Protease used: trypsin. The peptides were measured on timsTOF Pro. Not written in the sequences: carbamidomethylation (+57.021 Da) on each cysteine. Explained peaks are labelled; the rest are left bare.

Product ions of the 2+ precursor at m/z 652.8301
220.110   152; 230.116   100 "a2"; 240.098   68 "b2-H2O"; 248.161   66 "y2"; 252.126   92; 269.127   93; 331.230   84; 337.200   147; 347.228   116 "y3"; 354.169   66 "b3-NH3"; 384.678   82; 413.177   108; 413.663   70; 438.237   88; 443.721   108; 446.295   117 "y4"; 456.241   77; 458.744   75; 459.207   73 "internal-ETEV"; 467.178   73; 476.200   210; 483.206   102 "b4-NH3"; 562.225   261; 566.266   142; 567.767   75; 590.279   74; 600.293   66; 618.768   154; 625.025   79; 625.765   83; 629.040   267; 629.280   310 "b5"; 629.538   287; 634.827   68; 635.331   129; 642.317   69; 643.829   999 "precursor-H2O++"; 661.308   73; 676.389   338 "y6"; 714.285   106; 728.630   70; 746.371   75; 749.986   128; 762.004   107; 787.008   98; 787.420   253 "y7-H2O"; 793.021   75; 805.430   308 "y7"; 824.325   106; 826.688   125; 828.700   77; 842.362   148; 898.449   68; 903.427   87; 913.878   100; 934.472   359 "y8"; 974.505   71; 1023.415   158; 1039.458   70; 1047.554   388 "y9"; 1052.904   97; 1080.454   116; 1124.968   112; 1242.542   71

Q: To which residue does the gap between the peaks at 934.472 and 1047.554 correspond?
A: The interval measures 113.082 and matches leucine or isoleucine (L/I), residue mass 113.084.

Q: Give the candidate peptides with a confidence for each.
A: QELEETEVVTK - near certain, 99%

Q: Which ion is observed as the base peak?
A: Peak at m/z 643.829, assigned precursor-H2O++: the whole peptide after loss of water.

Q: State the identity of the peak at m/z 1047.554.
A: m/z 1047.554 is due to y9, that is, the last 9 residues (LEETEVVTK), charge 1+.

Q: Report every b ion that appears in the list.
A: b5.